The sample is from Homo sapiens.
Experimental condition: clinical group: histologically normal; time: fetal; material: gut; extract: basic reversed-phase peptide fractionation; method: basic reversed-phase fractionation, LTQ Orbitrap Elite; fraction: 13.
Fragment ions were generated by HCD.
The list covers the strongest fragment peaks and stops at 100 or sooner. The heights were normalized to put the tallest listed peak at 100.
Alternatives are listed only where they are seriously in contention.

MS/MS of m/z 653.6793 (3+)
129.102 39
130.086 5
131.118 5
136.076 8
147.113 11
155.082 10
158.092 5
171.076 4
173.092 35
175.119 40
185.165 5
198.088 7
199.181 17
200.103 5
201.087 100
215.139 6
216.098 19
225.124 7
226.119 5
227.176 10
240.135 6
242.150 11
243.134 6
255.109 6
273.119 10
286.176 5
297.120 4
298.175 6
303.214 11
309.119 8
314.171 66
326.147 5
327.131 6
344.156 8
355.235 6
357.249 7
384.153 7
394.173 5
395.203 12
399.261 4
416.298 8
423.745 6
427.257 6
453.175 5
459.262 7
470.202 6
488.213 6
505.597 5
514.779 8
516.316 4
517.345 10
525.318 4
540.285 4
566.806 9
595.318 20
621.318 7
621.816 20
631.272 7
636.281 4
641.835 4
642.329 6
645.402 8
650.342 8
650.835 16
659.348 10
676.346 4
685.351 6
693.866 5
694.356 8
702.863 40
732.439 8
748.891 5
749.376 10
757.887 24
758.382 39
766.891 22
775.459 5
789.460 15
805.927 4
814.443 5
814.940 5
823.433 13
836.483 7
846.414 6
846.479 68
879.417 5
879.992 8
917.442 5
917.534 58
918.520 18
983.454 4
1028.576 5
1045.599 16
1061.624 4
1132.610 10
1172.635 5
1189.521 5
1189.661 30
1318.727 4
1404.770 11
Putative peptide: AELLQSQGSQAGGSQTLKR, very strong, 99%
Backbone bonds with an ion: 16 of 18
Precursor neutral mass: 1958.016 Da
Residues the ladder does not order: A1-E2, S9-Q10
Marked peaks:
175.119 → y1
303.214 → y2
416.298 → y3
517.345 → y4
645.402 → y5
732.439 → y6
789.460 → y7
846.479 → y8
423.745 → y8 2+
459.262 → y9 2+
1132.610 → y11
566.806 → y11 2+
595.318 → y12 2+
659.348 → y13 2+
702.863 → y14 2+
766.891 → y15 2+
823.433 → y16 2+
201.087 → b2
314.171 → b3
427.257 → b4
158.092 → y1-NH3
514.779 → y10-NH3 2+
650.342 → y13-H2O 2+
650.835 → y13-NH3 2+
693.866 → y14-H2O 2+
694.356 → y14-NH3 2+
757.887 → y15-H2O 2+
758.382 → y15-NH3 2+
173.092 → a2
286.176 → a3
399.261 → a4
198.088 → QS-H2O internal
199.181 → LL-CO internal
200.103 → QA internal
215.139 → TL internal
216.098 → QS internal
225.124 → EL-H2O internal
227.176 → LL internal
242.150 → LQ internal
243.134 → EL internal
255.109 → SQG-H2O internal
273.119 → SQG internal
326.147 → QSQ-H2O internal
344.156 → QSQ internal
355.235 → LLQ internal